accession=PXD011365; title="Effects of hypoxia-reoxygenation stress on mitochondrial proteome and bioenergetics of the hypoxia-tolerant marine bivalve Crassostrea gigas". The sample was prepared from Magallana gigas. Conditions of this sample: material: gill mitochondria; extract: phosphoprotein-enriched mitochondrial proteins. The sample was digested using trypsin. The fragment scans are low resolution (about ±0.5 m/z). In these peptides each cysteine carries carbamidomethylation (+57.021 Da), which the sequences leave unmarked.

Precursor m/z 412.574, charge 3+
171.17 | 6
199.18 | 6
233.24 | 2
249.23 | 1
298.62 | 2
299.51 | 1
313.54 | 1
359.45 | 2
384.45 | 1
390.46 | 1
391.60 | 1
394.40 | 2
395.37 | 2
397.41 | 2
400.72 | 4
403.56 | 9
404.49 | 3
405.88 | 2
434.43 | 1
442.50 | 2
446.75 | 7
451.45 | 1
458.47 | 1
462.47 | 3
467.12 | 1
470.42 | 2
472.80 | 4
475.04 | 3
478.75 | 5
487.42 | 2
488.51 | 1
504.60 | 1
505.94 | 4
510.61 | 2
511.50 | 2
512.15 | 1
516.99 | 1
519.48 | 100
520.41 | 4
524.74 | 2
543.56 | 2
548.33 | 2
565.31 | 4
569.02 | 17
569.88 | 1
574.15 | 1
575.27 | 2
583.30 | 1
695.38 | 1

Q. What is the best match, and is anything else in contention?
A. VVNVQILEGHK (confidence 99%)

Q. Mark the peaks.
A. 519.48 y9^2 | 569.02 y10^2 | 403.56 y7-H2O^2 | 199.18 b2 | 565.31 y5-H2O | 462.47 y8^2

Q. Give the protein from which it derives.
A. SWI/SNF-related matrix-associated actin-dependent regulator of chromatin subfamily A member 5 (CGI_10021531, K1S1X3), residues 117 to 127 (shared; other genes: 1).